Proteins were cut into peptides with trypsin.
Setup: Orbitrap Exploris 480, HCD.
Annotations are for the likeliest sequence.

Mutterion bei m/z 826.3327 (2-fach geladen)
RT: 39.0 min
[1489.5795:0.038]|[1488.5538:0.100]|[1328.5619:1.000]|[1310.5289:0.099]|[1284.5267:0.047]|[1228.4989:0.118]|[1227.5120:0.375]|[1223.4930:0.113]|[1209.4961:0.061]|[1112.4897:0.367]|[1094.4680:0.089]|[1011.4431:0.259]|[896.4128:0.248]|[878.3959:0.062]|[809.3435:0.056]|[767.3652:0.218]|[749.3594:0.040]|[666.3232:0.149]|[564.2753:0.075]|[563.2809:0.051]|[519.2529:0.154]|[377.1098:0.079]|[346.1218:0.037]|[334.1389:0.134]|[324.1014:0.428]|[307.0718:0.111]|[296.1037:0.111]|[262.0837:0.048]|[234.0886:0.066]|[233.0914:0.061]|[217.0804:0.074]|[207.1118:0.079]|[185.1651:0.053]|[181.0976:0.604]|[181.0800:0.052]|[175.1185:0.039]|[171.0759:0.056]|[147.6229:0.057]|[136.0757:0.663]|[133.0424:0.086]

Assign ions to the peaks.
* 519.2529 = y4
* 666.3232 = y5 +F
* 767.3652 = y6 +T
* 896.4128 = y7 +E
* 1011.4431 = y8 +D
* 1112.4897 = y9 +T
* 1227.5120 = y10 +D
* 1328.5619 = y11 +T
* 324.1014 = b2 +YC[+57.0215]
* 217.0804 = y2-18
* 346.1218 = y3-17
* 749.3594 = y6-18
* 878.3959 = y7-18
* 1094.4680 = y9-18
* 1209.4961 = y10-18
* 296.1037 = a2
* 262.0837 = internal C[+57.0215]T
* 133.0424 = immonium C(cam)
* 136.0757 = immonium Y

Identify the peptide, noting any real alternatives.
YC[+57.0215]TDTDETFRQES
P(correct): 99%
Also possible: none

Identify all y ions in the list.
y4, y5, y6, y7, y8, y9, y10 and y11.

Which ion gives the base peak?
Ion y11 is the peak at m/z 1328.5619: the last 11 residues (TDTDETFRQES), charge 1+.

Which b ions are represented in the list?
b2.